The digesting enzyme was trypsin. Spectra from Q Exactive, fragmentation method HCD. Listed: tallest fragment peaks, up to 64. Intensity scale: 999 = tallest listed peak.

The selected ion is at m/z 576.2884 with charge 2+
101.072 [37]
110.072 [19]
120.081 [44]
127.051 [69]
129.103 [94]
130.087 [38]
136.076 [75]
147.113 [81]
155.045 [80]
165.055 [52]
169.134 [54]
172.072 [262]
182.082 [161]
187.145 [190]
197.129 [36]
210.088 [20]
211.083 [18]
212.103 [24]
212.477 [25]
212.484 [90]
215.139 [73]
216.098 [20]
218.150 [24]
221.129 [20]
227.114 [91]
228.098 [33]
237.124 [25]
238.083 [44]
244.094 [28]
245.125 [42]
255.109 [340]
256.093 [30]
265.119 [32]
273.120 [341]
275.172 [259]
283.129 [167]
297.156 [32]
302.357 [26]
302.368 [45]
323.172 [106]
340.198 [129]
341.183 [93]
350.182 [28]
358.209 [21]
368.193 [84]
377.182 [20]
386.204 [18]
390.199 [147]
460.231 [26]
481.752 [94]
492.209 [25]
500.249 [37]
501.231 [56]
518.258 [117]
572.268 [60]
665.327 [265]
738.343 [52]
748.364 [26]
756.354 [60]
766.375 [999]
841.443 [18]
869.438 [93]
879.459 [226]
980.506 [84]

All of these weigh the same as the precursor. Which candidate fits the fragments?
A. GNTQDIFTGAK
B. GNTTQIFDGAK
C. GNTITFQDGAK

The answer is C.

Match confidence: 99%
Annotated peaks: 101.072 imm. Q, 120.081 imm. F, 129.103 y1-H2O, 130.087 y1-NH3, 147.113 y1, 155.045 b2-NH3, 172.072 b2, 187.145 internal TI-CO, 197.129 internal TI-H2O, 215.139 internal TI, 216.098 internal NT, 218.150 y2, 244.094 internal QD, 245.125 a3, 255.109 b3-H2O, 256.093 b3-NH3, 273.120 b3, 275.172 y3, 358.209 a4, 368.193 b4-H2O, 377.182 internal TFQ, 386.204 b4, 390.199 y4, 481.752 y9-H2O(2+), 492.209 internal TFQD, 500.249 y5-H2O, 501.231 y5-NH3, 518.258 y5, 665.327 y6, 748.364 y7-H2O, 766.375 y7, 879.459 y8, 980.506 y9